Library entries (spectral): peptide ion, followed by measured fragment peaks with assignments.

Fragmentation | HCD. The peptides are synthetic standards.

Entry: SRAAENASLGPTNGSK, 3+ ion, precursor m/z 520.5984
129.102/21 y1-18
145.061/4 internal GS
145.097/6
147.113/7 y1
163.071/4
173.092/9
173.128/6
199.181/25
227.175/10
302.158/14 y6(2+)
328.161/5
330.669/12 y7(2+)
342.160/5 b7-17(2+)
350.673/13 b7(2+)
385.183/17 b8-18(2+)
387.211/7 y8(2+)
389.706/5
394.189/11 b8(2+)
401.682/13
416.214/6
425.241/9
427.729/9
439.240/12
441.723/8 b9-18(2+)
457.231/5
463.729/8
467.751/16
470.238/6 b10-18(2+)
479.241/6 b10(2+)
502.233/6
506.257/6 y5
508.592/5
508.919/5
511.268/14
511.763/6
514.255/7
514.592/29 p-18(3+)
515.255/15 b5
576.261/12
602.766/9
603.311/48 y6
615.312/5
623.327/6
624.327/8
629.299/18 b6
643.821/9
657.792/13
658.285/26
660.331/100 y7
666.795/19
672.340/6 a7
673.354/9
694.345/22
700.337/23 b7
714.832/4
723.338/23
769.358/27 b8-18
773.417/28 y8
778.404/6
787.370/34 b8
802.357/10
860.447/17 y9
877.471/9
900.451/7 b9
Match confidence: 99%